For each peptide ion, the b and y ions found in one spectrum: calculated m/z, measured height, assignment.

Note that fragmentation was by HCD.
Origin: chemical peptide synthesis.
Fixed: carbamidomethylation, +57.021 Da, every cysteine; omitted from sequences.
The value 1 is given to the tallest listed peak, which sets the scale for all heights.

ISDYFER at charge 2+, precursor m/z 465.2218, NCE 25
175.119; 0.04 y1
201.123; 0.21 b2
304.162; 0.03 y2
316.150; 0.05 b3
451.230; 0.13 y3
614.293; 0.22 y4
729.320; 0.61 y5
816.352; 1.00 y6

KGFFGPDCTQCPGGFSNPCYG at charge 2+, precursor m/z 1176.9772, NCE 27
239.103; 0.02 y2
333.192; 0.03 b3
399.133; 0.07 y3
480.261; 0.06 b4
496.186; 1.00 y4
537.282; 0.04 b5
610.229; 0.09 y5
697.261; 0.02 y6
749.362; 0.07 b7
755.316; 0.02 b14(2+)
828.850; 0.06 b15(2+)
844.329; 0.01 y7
872.366; 0.02 b16(2+)
901.351; 0.01 y8
909.392; 0.04 b8
929.388; 0.08 b17(2+)
977.914; 0.03 b18(2+)
1010.440; 0.05 b9
1055.425; 0.29 y10
1057.929; 0.03 b19(2+)
1138.499; 0.12 b10
1139.461; 0.05 b20(2+)
1215.456; 0.04 y11
1298.529; 0.27 b11
1509.625; 0.02 b14

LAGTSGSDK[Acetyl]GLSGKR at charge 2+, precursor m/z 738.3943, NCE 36
175.119; 0.54 y1
185.128; 0.25 b2
242.150; 0.17 b3
360.235; 0.19 y3
447.267; 0.20 y4
523.783; 0.15 y10(2+)
567.299; 0.17 y11(2+)
617.373; 0.70 y6
617.823; 0.22 y12(2+)
646.334; 0.15 y13(2+)
787.478; 0.53 y7
902.505; 0.52 y8
989.537; 0.24 y9
1046.559; 1.00 y10
1133.591; 0.71 y11
1291.660; 0.46 y13

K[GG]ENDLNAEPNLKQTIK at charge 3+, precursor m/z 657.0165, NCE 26
147.113; 0.13 y1
260.197; 0.03 y2
357.674; 0.02 b5(2+)
361.245; 0.03 y3
372.188; 0.12 b2
414.696; 0.16 b6(2+)
422.766; 0.02 y7(2+)
450.215; 0.16 b7(2+)
471.293; 1.00 y8(2+)
486.231; 0.05 b3
489.303; 0.06 y4
514.736; 0.06 b8(2+)
535.814; 0.05 y9(2+)
571.332; 0.08 y10(2+)
601.258; 0.15 b4
617.398; 0.09 y5
628.354; 0.10 y11(2+)
684.896; 0.12 y12(2+)
714.342; 0.18 b5
730.482; 0.05 y6
742.409; 0.09 y13(2+)
799.431; 0.45 y14(2+)
804.902; 0.02 b13(2+)
828.385; 0.21 b6
844.525; 0.06 y7
855.426; 0.10 b14(2+)
863.952; 0.14 y15(2+)
899.422; 0.22 b7
911.968; 0.06 b15(2+)
941.578; 0.90 y8
1028.464; 0.27 b8
1070.620; 0.07 y9
1141.658; 0.05 y10
1239.560; 0.01 b10
1255.700; 0.02 y11

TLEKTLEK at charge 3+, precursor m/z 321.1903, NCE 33
147.113; 0.81 y1
215.139; 1.00 b2
276.155; 0.64 y2
309.695; 0.05 y5(2+)
344.182; 0.15 b3
374.216; 0.02 y6(2+)
389.239; 0.47 y3
430.758; 0.02 y7(2+)
472.277; 0.35 b4
490.287; 0.78 y4
573.324; 0.03 b5
618.382; 0.36 y5
747.425; 0.24 y6

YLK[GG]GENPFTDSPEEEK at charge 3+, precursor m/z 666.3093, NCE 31
147.113; 0.06 y1
276.155; 0.09 y2
277.155; 0.14 b2
316.150; 0.03 y5(2+)
359.666; 0.01 y6(2+)
405.198; 0.07 y3
410.203; 0.08 b6(2+)
458.730; 0.11 b7(2+)
467.704; 0.01 y8(2+)
519.293; 0.19 b3
534.241; 0.04 y4
576.314; 0.01 b4
582.788; 0.01 b9(2+)
589.764; 0.18 y10(2+)
631.293; 0.42 y5
640.301; 0.07 b10(2+)
705.357; 0.09 b5
718.325; 0.44 y6
819.400; 0.56 b6
833.352; 0.47 y7
860.887; 0.07 y14(2+)
861.386; 0.07 b14(2+)
917.429; 0.04 y15(2+)
934.400; 1.00 y8
1081.468; 0.14 y9
1178.521; 0.08 y10

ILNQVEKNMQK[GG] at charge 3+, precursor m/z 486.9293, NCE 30
227.175; 0.68 b2
261.156; 1.00 y1
341.218; 0.12 b3
389.214; 0.16 y2
446.221; 0.05 y6(2+)
469.277; 0.13 b4
470.267; 0.05 b8(2+)
495.755; 0.12 y7(2+)
520.255; 0.21 y3
559.785; 0.59 y8(2+)
568.345; 0.04 b5
616.806; 0.40 y9(2+)
634.298; 0.09 y4
762.393; 0.26 y5
891.435; 0.47 y6
939.526; 0.08 b8
990.504; 0.44 y7
1070.566; 0.03 b9
1118.562; 0.09 y8

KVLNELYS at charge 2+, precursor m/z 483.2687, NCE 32
106.050; 0.69 y1
228.171; 0.04 b2
269.113; 0.60 y2
292.674; 0.04 b5(2+)
341.255; 0.16 b3
455.298; 0.09 b4
584.340; 1.00 b5
697.424; 0.93 b6
860.488; 0.11 b7

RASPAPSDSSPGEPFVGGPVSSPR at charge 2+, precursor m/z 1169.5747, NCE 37
175.119; 0.09 y1
228.146; 0.07 b2
272.172; 0.17 y2
315.178; 0.08 b3
359.204; 0.07 y3
446.236; 0.06 y4
483.267; 0.11 b5
555.762; 0.02 b12(2+)
642.357; 0.05 y6
667.352; 0.04 b7
699.378; 0.05 y7
742.344; 0.02 b15(2+)
756.400; 0.12 y8
782.379; 1.00 b8
855.468; 0.04 y9
869.411; 0.04 b9
928.445; 0.09 y19(2+)
956.443; 0.14 b10
1099.589; 0.50 y11
1110.517; 0.03 b12
1239.560; 0.32 b13
1285.654; 0.02 y13
1382.706; 0.17 y14
1469.738; 0.06 y15
1483.681; 0.04 b15
1556.770; 0.47 y16
1582.750; 0.04 b16
1639.771; 0.05 b17
1696.792; 0.05 b18
1855.882; 0.04 y19

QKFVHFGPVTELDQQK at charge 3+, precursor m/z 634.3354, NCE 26
147.113; 0.12 y1
257.161; 0.05 b2
275.171; 0.05 y2
403.230; 0.14 y3
404.229; 0.05 b3
422.727; 0.05 b7(2+)
431.219; 0.12 y7(2+)
518.257; 0.33 y4
520.787; 0.07 b9(2+)
529.280; 0.38 y9(2+)
557.791; 0.14 y10(2+)
631.341; 0.71 y5
635.833; 0.02 b11(2+)
640.357; 0.12 b5
699.854; 0.24 y12(2+)
749.388; 0.10 y13(2+)
749.888; 0.12 b13(2+)
760.384; 0.43 y6
813.917; 0.07 b14(2+)
822.923; 0.52 y14(2+)
844.446; 0.05 b7
861.431; 1.00 y7
886.970; 0.07 y15(2+)
960.500; 0.12 y8
1057.552; 0.19 y9
1114.574; 0.24 y10
1261.642; 0.07 y11

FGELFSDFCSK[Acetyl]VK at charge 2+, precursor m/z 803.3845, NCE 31
147.113; 0.09 y1
205.097; 0.51 b2
246.181; 0.06 y2
334.140; 1.00 b3
416.287; 0.12 y3
447.224; 0.22 b4
503.319; 0.19 y4
580.276; 0.03 y9(2+)
594.292; 0.02 b5
663.349; 0.19 y5
796.351; 0.02 b7
810.418; 0.32 y6
925.445; 0.29 y7
1012.477; 0.96 y8
1159.545; 0.79 y9
1272.629; 0.19 y10
1401.672; 0.02 y11
1458.693; 0.03 y12

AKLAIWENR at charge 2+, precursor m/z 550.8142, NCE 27
175.119; 0.03 y1
200.139; 0.52 b2
289.162; 0.12 y2
313.223; 0.25 b3
342.216; 0.02 b6(2+)
359.188; 0.02 y5(2+)
384.261; 0.16 b4
418.204; 0.10 y3
451.248; 0.02 y7(2+)
497.345; 0.15 b5
515.296; 0.20 y8(2+)
604.284; 0.55 y4
683.424; 0.03 b6
717.368; 0.42 y5
788.405; 0.77 y6
812.466; 0.03 b7
901.489; 1.00 y7

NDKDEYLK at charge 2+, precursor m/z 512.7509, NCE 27
147.113; 0.86 y1
230.077; 0.28 b2
260.197; 1.00 y2
398.216; 0.45 y6(2+)
423.260; 0.18 y3
455.729; 0.78 y7(2+)
473.199; 0.16 b4
552.303; 0.26 y4
602.242; 0.16 b5
667.330; 0.69 y5
765.305; 0.34 b6
795.425; 0.54 y6
878.389; 0.41 b7
910.452; 0.25 y7